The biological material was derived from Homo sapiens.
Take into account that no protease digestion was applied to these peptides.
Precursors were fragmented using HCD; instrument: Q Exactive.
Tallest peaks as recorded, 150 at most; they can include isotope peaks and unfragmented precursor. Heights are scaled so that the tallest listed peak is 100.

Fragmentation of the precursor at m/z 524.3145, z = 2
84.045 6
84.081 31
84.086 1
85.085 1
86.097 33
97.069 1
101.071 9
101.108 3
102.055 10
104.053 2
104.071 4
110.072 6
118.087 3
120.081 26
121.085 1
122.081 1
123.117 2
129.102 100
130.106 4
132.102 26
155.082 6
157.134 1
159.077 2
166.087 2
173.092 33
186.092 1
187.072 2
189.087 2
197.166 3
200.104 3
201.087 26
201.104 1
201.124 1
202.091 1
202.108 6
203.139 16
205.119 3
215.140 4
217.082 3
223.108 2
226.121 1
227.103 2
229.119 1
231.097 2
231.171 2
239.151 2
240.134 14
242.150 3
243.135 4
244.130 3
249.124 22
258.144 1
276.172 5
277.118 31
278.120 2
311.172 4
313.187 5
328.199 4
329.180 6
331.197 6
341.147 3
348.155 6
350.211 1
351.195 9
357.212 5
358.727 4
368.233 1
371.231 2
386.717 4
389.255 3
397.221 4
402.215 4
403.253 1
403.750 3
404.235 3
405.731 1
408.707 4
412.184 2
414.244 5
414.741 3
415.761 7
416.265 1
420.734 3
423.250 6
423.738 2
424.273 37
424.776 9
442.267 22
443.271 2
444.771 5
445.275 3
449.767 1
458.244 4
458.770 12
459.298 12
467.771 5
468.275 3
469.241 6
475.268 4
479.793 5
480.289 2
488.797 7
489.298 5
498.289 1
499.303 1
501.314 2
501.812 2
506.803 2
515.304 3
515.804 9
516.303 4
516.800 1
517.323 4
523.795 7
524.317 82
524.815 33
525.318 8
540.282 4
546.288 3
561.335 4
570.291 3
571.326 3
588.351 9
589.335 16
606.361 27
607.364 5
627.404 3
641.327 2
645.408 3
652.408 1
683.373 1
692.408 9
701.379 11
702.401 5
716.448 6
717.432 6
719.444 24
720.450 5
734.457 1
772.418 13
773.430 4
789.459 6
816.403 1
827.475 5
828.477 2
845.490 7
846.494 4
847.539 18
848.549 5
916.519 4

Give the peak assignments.
y_1 +L 132.102, y_2 +A 203.139, y_3 +Q 331.197, y_4 +K 459.298, y_5 +F 606.361, y_6 +L 719.444, y_7 +K 847.539, y_7²⁺ 424.273, y_8²⁺ +E 488.797, b_2 +AE 201.087, b_3 +K 329.180, b_4 +L 442.267, b_5 +F 589.335, b_6 +K 717.432, b_7 +Q 845.490, b_7²⁺ 423.250, b_8 +A 916.519, b_8²⁺ 458.770, y_3-H2O 313.187, y_7-NH3²⁺ 415.761, y_8-H2O²⁺ 479.793, b_3-H2O 311.172, b_5-H2O 571.326, b_6-H2O²⁺ 350.211, b_7-H2O 827.475, b_7-H2O²⁺ 414.244, b_8-H2O²⁺ 449.767, a_2 173.092, p-H2O²⁺ 515.304, p-NH3²⁺ 515.804, p²⁺ 524.317, internal QA 200.104, internal EK-H2O 240.134, internal EK 258.144, internal FK 276.172, internal KQA 328.199, internal EKL 371.231, internal KLF 389.255, internal FKQA 475.268, immonium E-H2O 84.045, immonium K-NH3 84.081, immonium L/I 86.097, immonium Q 101.071, immonium K 101.108, immonium E 102.055, immonium F 120.081, immonium K-NH3 M+1 85.085, immonium F M+1 121.085, b_2 M+1 202.091, y_7-NH3²⁺ M+1 416.265, y_7²⁺ M+1 424.776, b_4 M+1 443.271, y_8²⁺ M+1 489.298, p-NH3²⁺ M+1 516.303, p²⁺ M+1 524.815, p²⁺ M+2 525.318, y_5 M+1 607.364, y_6 M+1 720.450, b_7-H2O M+1 828.477, b_7 M+1 846.494, y_7 M+1 848.549

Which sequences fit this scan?
1. AEKLFKQAL, 99%

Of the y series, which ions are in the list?
y1, y2, y3, y4, y5, y6, y7 and y8.

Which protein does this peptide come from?
Suppressor of tumorigenicity 7 protein (ST7, Q9NRC1), residues 256 to 264.